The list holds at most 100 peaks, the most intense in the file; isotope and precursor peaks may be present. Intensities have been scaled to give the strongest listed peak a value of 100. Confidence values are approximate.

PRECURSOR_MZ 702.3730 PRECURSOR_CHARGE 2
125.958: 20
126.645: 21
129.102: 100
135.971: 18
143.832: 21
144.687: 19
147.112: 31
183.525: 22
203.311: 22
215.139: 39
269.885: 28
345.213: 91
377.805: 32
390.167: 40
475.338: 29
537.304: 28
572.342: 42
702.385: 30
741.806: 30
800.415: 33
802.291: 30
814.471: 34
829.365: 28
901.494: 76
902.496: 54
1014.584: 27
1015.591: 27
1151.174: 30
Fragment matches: y1 147.112 | y3 345.213 | y6 572.342 | y8 814.471 | y9 901.494 | y10 1014.584 | b3 390.167 | y1-18 129.102 | a2 215.139 | y9 M+1 902.496 | y10 M+1 1015.591
What it could be:
1. LEM(ox)LSLEGGLPTK (very high)
Formula: C61H106N14O21S | Theoretical neutral mass: 1402.7378 Da | Precursor mass error: -4.5 ppm | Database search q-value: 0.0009 | From protein: HAD-superfamily hydrolase, subfamily IA, variant 3 (Fjoh_0350, A5FN28) | Protein positions: 54-66 | Taxon: Flavobacterium johnsoniae | Order not shown by the fragments: L1-M3, L6-E7, G8-L10, P11-T12

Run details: This sample is of Flavobacterium johnsoniae UW101 origin. Cells fractionated into membrane, soluble and culture fluid; SDS-PAGE, 12 gel bands excised, in-gel trypsin digestion; label-free LC-MS/MS on Orbitrap Fusion Lumos. enzyme=trypsin. Data acquired on Orbitrap Fusion Lumos.